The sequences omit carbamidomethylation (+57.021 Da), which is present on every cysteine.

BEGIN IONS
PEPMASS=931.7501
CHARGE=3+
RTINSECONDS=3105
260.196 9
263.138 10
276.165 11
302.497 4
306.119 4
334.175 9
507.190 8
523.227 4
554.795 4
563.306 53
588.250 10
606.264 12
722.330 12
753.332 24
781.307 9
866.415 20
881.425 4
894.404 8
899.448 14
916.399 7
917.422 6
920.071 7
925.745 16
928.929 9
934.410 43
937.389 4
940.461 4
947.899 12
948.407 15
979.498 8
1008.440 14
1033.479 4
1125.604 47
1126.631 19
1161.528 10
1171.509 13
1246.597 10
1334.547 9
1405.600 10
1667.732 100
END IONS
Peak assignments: 276.165 (y2 +TR), 722.330 (y6), 934.410 (y8 +PD), 1033.479 (y9 +V), 1161.528 (y10 +Q), 947.899 (y17^2), 899.448 (b8), 916.399 (y8-H2O), 263.138 (b5-NH3^2), 881.425 (b8-H2O), 925.745 (p-H2O^3), 948.407 (y17^2 13C)
Sequences that fit:
- EGVQKEDIPPADLSDQVPDTESETR, carrying a calcium ion in place of two protons (+37.947 Da) at an undetermined site, probability 40%

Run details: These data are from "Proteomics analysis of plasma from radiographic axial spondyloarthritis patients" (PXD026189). Biological source: Homo sapiens. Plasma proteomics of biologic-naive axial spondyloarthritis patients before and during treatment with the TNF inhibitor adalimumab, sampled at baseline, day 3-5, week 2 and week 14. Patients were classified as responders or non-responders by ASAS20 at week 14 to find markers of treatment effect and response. Conditions of this sample: material: depleted plasma; time: baseline; treatment: none (pre-treatment); clinical group: axial spondyloarthritis, non-responder. The digest was prepared with trypsin. Instrument used: Q Exactive HF.